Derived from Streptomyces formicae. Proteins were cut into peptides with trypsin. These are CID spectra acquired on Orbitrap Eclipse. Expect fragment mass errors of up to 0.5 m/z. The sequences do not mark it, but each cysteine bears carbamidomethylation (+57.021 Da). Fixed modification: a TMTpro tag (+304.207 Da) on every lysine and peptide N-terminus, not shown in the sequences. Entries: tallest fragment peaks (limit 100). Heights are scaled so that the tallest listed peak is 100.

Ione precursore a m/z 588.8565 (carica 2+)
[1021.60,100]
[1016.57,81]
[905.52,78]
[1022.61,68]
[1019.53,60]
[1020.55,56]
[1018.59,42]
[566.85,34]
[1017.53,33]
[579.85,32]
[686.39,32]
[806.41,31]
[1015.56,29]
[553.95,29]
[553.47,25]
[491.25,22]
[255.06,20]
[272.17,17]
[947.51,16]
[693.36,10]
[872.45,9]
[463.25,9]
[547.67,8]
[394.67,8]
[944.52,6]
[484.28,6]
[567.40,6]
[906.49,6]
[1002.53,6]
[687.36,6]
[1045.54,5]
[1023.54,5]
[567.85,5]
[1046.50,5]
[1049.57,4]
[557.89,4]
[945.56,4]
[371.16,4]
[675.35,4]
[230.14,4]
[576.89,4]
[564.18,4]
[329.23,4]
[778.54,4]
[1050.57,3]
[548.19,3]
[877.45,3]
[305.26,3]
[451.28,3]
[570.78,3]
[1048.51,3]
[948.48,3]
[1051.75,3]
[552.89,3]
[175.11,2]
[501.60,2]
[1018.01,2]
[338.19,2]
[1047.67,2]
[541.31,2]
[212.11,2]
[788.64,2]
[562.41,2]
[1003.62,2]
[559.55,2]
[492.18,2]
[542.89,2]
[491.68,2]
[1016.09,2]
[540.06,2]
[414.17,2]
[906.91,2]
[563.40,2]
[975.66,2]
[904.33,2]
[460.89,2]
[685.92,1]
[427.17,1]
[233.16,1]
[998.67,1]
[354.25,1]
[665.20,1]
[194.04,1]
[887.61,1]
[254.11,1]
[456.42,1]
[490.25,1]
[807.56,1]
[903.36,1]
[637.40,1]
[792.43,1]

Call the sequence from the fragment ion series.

Precursor (2+) at m/z 588.8565: neutral mass 1175.698 Da.

The y series is read from the C-terminus and starts from water plus a proton (19.018):
y1 175.11: +156.09 = R
y2 272.17: +97.06 = P
y3 371.16: +98.99 = V
y4 484.28: +113.12 = L/I
y6 686.39: +202.11 = possibly A + M, or D + S, or T + T (order not shown)
Remaining mass between the last y ion and MH+: 490.32 = W with the terminal +304.21

Series: b; read from: N-terminus; start: a proton (1.007):
b1 491.25: +490.24 = W with the terminal +304.21
b3 693.36: +202.11 = possibly A + M, or D + S, or T + T (order not shown)
b4 806.41: +113.05 = L/I
b5 905.52: +99.11 = V
b6 1002.53: +97.01 = P
Spacing between the final b ion and MH+ minus water: 156.17 = R

Partial sequence: W{202.11}LVPR. L = Leu or Ile.

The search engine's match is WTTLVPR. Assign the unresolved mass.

202.11 Da is TT, whose residues add up to 202.095.
Total: 1175.699 Da calculated, 1175.698 Da from the precursor.

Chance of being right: 0.99
Explained peaks: y1+ at 175.11 | y2-NH3+ at 255.06 | y2+ at 272.17 | y3+ at 371.16 | a1+ at 463.25 | y4+ at 484.28 | b1+ at 491.25 | y5-H2O+ at 567.40 | prec-H2O++ at 579.85 | b3-H2O+ at 675.35 | y6+ at 686.39 | y6+ M+1 at 687.36 | b3+ at 693.36 | b4+ at 806.41 | b4+ M+1 at 807.56 | b5+ at 905.52 | b5+ M+1 at 906.49 | b6+ at 1002.53 | b6+ M+1 at 1003.62